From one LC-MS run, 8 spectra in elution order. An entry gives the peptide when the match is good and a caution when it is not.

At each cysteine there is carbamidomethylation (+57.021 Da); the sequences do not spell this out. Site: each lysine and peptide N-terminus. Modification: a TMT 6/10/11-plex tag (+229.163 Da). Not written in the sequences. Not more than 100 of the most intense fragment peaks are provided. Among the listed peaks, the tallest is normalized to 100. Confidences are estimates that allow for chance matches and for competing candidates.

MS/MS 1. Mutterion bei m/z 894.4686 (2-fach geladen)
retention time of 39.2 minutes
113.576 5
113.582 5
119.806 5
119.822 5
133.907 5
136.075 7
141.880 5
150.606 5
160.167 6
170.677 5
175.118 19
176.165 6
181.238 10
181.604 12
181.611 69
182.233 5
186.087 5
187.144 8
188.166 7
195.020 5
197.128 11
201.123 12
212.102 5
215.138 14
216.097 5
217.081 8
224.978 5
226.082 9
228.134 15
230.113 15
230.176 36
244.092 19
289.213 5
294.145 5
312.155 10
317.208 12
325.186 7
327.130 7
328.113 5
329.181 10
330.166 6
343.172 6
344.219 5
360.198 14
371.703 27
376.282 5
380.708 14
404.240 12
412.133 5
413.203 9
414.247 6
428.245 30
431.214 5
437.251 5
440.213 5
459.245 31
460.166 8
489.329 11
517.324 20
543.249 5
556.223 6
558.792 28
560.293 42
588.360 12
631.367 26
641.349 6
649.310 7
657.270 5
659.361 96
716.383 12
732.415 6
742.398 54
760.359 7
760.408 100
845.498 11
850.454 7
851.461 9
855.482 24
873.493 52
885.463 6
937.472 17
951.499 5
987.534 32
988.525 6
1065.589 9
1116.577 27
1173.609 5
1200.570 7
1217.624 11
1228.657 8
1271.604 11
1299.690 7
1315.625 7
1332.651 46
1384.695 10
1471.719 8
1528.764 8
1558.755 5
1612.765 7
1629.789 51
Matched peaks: 175.118 y1 +R, 360.198 y3 +GQ, 937.472 y8, 317.208 b1 +S, 404.240 b2 +S, 517.324 b3 +L, 588.360 b4 +A, 850.454 b6 +FD, 951.499 b7 +T, 343.172 y3-NH3, 543.249 y5-NH3, 289.213 a1, 489.329 a3, 885.463 prec-NH3++, 136.075 immonium Y, 851.461 b6 isotope
Possible identities:
1. SSLAFDTLYAEGQR as its M+1 isotope, 0.80
2. another sequence or form, 0.20

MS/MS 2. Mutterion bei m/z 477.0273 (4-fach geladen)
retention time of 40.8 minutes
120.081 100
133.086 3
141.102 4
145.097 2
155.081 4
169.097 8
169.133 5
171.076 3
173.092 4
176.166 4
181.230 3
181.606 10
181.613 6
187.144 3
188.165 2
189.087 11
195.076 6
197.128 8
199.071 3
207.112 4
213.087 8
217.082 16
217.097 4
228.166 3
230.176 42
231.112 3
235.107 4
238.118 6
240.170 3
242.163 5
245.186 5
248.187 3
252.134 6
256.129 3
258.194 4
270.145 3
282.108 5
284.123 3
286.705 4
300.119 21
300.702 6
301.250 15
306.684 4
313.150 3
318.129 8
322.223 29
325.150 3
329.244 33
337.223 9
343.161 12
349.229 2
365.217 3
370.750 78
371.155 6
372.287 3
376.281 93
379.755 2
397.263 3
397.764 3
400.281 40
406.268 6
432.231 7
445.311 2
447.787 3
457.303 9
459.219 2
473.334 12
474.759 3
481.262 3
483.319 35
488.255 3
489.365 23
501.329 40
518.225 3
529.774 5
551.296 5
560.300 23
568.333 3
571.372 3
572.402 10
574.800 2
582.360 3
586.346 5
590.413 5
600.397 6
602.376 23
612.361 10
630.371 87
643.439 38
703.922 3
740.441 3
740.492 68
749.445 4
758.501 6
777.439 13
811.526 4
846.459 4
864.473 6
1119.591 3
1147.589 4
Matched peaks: none made
Possible identities: unknown

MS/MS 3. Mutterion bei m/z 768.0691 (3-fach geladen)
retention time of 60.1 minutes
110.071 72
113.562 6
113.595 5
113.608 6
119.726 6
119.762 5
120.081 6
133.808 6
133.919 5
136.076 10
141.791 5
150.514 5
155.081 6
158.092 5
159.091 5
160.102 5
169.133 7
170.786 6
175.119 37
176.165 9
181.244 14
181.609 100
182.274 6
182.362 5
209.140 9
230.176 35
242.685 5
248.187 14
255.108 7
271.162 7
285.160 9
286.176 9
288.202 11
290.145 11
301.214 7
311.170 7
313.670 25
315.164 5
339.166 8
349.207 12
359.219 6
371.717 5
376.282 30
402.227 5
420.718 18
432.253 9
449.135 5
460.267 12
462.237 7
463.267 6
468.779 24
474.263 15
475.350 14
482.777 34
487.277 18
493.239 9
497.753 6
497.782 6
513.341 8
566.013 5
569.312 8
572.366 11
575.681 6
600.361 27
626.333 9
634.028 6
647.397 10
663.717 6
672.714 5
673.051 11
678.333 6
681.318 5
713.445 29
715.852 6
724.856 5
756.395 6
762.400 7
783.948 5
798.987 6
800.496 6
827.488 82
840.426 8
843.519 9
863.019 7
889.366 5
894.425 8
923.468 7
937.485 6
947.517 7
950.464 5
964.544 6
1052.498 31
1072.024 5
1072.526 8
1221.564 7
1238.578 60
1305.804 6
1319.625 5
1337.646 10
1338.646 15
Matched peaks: 175.119 y1 +R, 290.145 y2 +D, 681.318 y5 +YVE, 894.425 y7 +NV, 1052.498 y9 +GT, 1238.578 y10 +W, 1337.646 y11 +V, 359.219 b1 +E, 487.277 b2 +Q, 600.361 b3 +L, 713.445 b4 +L, 827.488 b5 +N, 964.544 b6 +H, 482.777 b6++, 158.092 y1-NH3, 1221.564 y10-NH3, 1319.625 y11-H2O, 947.517 b6-NH3, 474.263 b6-NH3++, 572.366 a3, 315.164 int(TNV), 110.071 immonium H, 136.076 immonium Y, 159.091 immonium W, 1338.646 y11 isotope
Possible identities:
1. EQLLNHVWGTNVYVEDR as its M+1 isotope, 0.99
Calculated mass: 2300.1752 Da; Explained intensity: 42%; From protein: Phosphate regulon transcriptional regulatory protein PhoB (phoB, P0AFJ6)

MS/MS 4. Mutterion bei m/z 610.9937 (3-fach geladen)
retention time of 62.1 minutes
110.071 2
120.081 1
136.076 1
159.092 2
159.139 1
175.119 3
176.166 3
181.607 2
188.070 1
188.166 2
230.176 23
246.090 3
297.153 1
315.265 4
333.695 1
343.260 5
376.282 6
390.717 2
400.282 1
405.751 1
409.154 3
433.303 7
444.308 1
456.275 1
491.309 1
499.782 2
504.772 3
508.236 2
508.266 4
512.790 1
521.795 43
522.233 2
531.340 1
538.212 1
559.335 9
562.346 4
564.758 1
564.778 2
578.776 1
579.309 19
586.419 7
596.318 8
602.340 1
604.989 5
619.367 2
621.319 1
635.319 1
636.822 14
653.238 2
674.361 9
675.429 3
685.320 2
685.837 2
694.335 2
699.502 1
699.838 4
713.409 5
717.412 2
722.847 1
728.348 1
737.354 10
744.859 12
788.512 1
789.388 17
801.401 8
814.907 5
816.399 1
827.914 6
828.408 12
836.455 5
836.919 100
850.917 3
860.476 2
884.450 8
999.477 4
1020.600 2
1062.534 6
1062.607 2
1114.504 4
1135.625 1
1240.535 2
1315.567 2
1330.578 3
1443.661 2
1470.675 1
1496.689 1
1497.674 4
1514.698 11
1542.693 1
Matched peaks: none made
Possible identities: none found

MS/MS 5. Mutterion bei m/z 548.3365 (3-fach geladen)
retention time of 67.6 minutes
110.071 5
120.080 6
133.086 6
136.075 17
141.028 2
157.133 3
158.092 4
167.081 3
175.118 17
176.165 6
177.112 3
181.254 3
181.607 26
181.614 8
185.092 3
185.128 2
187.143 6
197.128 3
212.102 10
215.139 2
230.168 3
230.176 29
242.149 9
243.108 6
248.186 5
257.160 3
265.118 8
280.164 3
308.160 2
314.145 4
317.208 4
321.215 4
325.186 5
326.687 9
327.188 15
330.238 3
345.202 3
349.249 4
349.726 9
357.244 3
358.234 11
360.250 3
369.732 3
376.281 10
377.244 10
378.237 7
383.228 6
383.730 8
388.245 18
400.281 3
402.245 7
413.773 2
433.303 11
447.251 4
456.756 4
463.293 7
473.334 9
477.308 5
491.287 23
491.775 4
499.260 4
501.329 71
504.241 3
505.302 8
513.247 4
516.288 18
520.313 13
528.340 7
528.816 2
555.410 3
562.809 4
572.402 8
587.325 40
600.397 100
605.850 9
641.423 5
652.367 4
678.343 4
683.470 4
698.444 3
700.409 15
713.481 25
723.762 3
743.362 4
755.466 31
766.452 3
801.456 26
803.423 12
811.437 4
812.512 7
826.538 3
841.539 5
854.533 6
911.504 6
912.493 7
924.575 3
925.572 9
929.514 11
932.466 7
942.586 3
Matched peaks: 175.118 y1 +R, 402.245 y4 +GAV, 516.288 y5 +N, 587.325 y6 +A, 700.409 y7 +L, 801.456 y8 +T, 929.514 y9 +Q, 317.208 b1 +S, 388.245 b2 +A, 501.329 b3 +L, 600.397 b4 +V, 713.481 b5 +I, 841.539 b6 +Q, 942.586 b7 +T, 158.092 y1-NH3, 257.160 y2-NH3, 499.260 y5-NH3, 911.504 y9-H2O, 912.493 y9-NH3, 456.756 y9-NH3++, 924.575 b7-H2O, 925.572 b7-NH3, 360.250 a2, 473.334 a3, 157.133 int(AL-CO), 185.128 int(AL), 187.143 int(TL-CO), 197.128 int(TL-H2O), 215.139 int(TL), 242.149 int(IQ), 243.108 int(ANG), 314.145 int(ANGA)
Possible identities:
1. SALVIQTLANGAVR as its M+1 isotope, 0.99
Calculated mass: 1640.9776 Da; Explained intensity: 48%; From protein: Tol-Pal system protein TolB (tolB, P0A857)

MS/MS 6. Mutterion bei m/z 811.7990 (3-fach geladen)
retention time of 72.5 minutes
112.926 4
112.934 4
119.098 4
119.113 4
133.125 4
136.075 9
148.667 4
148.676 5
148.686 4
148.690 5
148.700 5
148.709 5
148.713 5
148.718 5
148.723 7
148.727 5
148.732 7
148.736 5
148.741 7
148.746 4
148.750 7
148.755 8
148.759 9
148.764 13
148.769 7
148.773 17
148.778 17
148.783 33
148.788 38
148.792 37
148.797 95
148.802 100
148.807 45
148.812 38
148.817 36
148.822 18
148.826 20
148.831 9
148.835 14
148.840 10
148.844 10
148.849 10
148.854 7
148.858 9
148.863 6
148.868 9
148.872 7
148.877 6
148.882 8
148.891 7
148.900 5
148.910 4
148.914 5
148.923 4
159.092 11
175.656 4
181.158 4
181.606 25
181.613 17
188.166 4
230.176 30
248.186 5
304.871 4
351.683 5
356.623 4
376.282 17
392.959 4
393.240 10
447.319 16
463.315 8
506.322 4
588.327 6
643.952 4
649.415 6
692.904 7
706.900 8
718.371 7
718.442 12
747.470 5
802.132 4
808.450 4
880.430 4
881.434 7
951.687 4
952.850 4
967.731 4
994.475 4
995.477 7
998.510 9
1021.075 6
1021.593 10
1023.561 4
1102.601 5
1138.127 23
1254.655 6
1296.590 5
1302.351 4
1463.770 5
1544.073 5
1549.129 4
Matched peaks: 376.282 y1 +K, 463.315 y2 +S, 649.415 y4 +SV, 1021.593 y7 +PFQ, 718.442 y9++ +GK, 1021.075 y14++, 393.240 b1 +Y, 506.322 b2 +L, 998.510 b6, 706.900 b8++ +GK, 136.075 immonium Y
Possible identities:
1. YLTEFDGKPFQSVSK, 0.55
2. another sequence or form, 0.45

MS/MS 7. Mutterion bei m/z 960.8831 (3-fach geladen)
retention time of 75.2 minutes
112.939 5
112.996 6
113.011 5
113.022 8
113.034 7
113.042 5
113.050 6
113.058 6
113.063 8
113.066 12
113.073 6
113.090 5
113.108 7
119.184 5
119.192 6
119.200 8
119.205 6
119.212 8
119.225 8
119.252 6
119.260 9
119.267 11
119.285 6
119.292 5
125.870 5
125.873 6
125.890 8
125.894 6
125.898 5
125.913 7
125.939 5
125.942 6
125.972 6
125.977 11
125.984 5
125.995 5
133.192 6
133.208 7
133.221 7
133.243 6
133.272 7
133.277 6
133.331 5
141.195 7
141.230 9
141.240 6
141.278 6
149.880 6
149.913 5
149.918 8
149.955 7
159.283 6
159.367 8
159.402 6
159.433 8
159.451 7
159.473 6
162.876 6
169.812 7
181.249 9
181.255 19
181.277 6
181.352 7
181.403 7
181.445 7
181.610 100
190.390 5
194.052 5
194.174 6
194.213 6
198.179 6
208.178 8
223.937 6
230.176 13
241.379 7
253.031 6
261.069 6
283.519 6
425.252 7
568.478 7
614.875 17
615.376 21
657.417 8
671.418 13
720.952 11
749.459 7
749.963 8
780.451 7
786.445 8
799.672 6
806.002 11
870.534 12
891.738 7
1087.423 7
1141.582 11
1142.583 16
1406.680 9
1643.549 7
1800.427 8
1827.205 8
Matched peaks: 786.445 y8, 1141.582 y11 +PEE, 614.875 b7++, 671.418 b8++ +I, 720.952 b9++ +V, 749.459 b10++ +G, 806.002 b11++ +L, 425.252 y4-NH3, 615.376 b7++ isotope, 749.963 b10++ isotope, 1142.583 y11 isotope
Possible identities:
1. EQSKPVTIVGLQPEEGSSIPGIR as its M+1 isotope, 0.35
2. EQSKPVTIVGLQ[Deamidated]PEEGSSIPGIR, 0.35
3. another sequence or form, 0.30
Deamidation and a 13C precursor both add about 1 Da.

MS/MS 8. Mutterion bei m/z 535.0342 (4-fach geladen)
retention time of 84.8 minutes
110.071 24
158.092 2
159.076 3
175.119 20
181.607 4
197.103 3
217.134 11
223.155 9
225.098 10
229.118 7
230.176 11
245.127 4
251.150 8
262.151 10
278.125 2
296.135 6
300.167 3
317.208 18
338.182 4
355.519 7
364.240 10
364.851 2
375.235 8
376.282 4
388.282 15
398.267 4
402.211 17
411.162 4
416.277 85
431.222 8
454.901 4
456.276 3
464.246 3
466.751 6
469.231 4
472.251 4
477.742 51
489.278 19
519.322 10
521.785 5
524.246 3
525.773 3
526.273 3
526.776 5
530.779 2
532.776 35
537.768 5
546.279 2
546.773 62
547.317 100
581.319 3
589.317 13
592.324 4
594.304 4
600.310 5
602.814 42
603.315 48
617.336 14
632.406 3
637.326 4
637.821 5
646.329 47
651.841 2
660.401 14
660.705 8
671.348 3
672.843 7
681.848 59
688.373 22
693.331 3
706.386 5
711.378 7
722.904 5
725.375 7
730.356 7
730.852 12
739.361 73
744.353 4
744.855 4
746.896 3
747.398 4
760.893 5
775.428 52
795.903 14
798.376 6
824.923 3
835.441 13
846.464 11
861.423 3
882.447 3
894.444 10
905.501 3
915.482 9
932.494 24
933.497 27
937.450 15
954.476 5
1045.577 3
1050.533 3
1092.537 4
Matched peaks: none made
Possible identities: no peptide assigned

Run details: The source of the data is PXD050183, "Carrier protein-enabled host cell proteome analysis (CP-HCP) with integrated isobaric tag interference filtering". Species of origin: Escherichia coli. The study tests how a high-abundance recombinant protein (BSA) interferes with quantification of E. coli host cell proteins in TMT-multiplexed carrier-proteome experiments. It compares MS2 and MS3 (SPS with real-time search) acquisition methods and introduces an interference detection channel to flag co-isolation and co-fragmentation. Sample details: strain: DH5-alpha; material: cell lysate digest; medium: LB broth. Proteolysis: trypsin. Which instrument and fragmentation? Orbitrap Fusion and HCD.